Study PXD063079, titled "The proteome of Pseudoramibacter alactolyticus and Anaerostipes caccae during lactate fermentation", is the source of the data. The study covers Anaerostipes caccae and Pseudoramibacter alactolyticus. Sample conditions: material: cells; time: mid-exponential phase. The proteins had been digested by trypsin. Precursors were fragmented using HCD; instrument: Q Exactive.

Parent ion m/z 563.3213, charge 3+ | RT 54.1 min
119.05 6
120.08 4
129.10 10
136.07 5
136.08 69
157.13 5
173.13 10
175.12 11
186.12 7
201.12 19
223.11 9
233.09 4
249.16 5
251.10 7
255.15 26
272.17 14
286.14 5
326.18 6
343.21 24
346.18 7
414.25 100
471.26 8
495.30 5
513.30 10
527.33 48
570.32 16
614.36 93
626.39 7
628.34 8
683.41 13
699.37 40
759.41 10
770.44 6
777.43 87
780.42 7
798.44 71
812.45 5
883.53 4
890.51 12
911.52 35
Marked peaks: 175.12 (y1), 272.17 (y2), 343.21 (y3), 414.25 (y4), 527.33 (y5), 614.36 (y6), 777.43 (y7), 890.51 (y8), 495.30 (y9^2), 286.14 (b3), 513.30 (b5), 628.34 (b6), 699.37 (b7), 798.44 (b8), 911.52 (b9), 255.15 (y2-NH3), 326.18 (y3-NH3), 759.41 (y7-H2O), 780.42 (b8-H2O), 201.12 (a2), 770.44 (a8), 883.53 (a9), 186.12 (int(GK)), 223.11 (int(YS-CO)), 233.09 (int(YS-H2O)), 251.10 (int(YS)), 136.08 (immonium Y)
Hits:
* DLGKVDAVIYSLAAPR	secure, 99%
Modifications: none
Elemental formula: C76H126N20O23
Theoretical neutral mass: 1686.9305 Da
Share of listed intensity explained: 88%
Cleavages seen: 12 of 15
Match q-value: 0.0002
Protein: Trans-2-enoyl-CoA reductase [NADH] (fabV, B0MCC2)
Protein positions: 128-143
Species: Anaerostipes caccae
Residues whose order the peaks leave open: D1-G3, K4-V5